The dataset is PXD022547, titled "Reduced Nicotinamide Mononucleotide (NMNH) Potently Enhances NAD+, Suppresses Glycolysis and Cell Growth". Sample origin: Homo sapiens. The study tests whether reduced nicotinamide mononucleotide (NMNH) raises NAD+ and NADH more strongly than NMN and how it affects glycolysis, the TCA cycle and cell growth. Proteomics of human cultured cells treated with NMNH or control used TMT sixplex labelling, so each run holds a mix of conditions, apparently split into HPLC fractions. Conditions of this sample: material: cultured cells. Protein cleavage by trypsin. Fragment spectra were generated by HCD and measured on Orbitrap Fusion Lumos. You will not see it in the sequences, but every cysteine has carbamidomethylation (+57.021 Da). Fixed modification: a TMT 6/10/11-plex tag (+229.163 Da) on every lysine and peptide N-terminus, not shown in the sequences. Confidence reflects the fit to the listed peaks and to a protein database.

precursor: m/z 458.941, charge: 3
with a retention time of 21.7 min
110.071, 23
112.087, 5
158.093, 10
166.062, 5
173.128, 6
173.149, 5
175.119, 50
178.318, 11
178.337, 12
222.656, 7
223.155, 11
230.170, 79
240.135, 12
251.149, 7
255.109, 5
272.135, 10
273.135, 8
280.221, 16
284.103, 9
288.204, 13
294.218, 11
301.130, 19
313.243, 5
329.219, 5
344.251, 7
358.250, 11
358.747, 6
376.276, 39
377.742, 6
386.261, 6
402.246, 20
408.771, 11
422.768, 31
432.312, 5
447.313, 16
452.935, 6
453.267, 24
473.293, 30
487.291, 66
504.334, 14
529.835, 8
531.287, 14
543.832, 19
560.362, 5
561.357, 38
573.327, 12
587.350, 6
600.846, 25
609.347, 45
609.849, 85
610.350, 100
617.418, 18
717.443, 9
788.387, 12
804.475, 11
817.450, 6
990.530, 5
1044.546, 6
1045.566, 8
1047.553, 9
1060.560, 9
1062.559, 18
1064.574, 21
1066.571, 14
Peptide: KQEELNR
Certainty: 0.98
PTMs: only the fixed ones
Molecular formula: C53[13C]8H105N15[15N]2O18
Monoisotopic mass: 1373.8033 Da
Share of listed intensity explained: 34%
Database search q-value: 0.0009
Organism: Homo sapiens
Marked peaks: {"y1": 175.12, "y3": 402.25, "y4": 531.29, "y6": 788.39, "b1++": 294.22, "b2++": 358.25, "b3++": 422.77, "b4++": 487.29, "b5++": 543.83, "b6++": 600.85, "y1-NH3": 158.09, "y2-NH3": 272.14, "parent-H2O+++": 452.94, "parent-NH3+++": 453.27, "imm R-NH3": 112.09, "cleaved tag": 230.17}